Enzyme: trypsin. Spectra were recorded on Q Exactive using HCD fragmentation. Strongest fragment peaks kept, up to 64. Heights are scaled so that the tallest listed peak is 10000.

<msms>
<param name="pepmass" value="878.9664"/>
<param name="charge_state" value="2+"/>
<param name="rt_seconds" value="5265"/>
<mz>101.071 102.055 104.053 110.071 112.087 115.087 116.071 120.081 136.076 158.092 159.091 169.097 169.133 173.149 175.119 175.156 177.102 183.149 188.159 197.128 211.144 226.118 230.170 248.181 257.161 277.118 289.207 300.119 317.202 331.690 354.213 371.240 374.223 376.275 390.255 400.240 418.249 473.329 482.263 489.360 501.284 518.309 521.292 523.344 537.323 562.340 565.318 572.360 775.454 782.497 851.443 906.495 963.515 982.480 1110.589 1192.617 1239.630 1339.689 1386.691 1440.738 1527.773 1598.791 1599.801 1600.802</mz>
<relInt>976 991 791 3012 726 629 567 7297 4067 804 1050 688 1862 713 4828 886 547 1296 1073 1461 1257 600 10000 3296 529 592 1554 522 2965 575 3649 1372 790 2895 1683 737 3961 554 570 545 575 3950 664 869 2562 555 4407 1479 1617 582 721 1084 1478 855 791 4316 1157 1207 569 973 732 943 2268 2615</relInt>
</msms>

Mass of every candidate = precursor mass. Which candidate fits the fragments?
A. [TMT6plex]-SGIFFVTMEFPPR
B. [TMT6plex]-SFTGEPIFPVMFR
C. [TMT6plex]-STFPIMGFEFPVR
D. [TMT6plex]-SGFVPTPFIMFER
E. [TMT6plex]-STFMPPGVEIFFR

Select C ([TMT6plex]-STFPIMGFEFPVR).

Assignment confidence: firm
Identified fragments: 102.055 -> Imm-E; 104.053 -> Imm-M; 112.087 -> Imm-R-NH3; 120.081 -> Imm-F; 158.092 -> y(1)-NH3; 169.133 -> PV-CO internal; 175.119 -> y(1); 183.149 -> PI-CO internal; 197.128 -> PV internal; 211.144 -> PI internal; 230.170 -> intact tag; 257.161 -> y(2)-NH3; 277.118 -> FE internal; 289.207 -> a(1); 317.202 -> b(1); 354.213 -> y(3)-NH3; 371.240 -> y(3); 390.255 -> a(2); 400.240 -> b(2)-H2O; 418.249 -> b(2); 501.284 -> y(4)-NH3; 518.309 -> y(4); 537.323 -> a(3); 565.318 -> b(3); 775.454 -> b(5); 851.443 -> y(7); 906.495 -> b(6); 963.515 -> b(7); 982.480 -> y(8); 1110.589 -> b(8); 1192.617 -> y(10); 1239.630 -> b(9); 1339.689 -> y(11); 1386.691 -> b(10); 1440.738 -> y(12)